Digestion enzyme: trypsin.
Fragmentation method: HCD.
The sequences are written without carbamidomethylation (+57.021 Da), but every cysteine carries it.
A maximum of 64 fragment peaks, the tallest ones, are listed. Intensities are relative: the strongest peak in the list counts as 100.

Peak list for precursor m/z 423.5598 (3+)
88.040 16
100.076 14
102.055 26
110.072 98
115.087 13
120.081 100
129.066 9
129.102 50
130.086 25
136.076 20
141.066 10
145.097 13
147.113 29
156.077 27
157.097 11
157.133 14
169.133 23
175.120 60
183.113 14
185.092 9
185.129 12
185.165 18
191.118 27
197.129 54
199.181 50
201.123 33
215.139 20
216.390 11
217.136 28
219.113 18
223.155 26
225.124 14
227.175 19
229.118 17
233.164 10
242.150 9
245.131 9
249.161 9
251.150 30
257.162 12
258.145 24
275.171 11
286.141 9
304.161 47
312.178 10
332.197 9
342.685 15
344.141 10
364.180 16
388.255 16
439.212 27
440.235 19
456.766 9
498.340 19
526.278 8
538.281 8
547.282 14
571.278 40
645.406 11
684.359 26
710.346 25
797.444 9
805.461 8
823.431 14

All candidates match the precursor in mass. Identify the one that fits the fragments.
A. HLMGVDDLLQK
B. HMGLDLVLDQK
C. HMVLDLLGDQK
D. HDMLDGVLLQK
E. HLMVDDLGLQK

The answer is A. How many b and y ions does each candidate match? 6 for A, 4 for B, 3 for C, 3 for D and 4 for E.

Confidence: 99%
Fragment matches: y1 at 147.113, y2 at 275.171, y3 at 388.255, b2 at 251.150, b4 at 439.212, b5 at 538.281, y1-H2O at 129.102, y1-NH3 at 130.086, y2-H2O at 257.162, y2-NH3 at 258.145, b3-H2O at 364.180, a2 at 223.155, immonium D at 88.040, immonium H at 110.072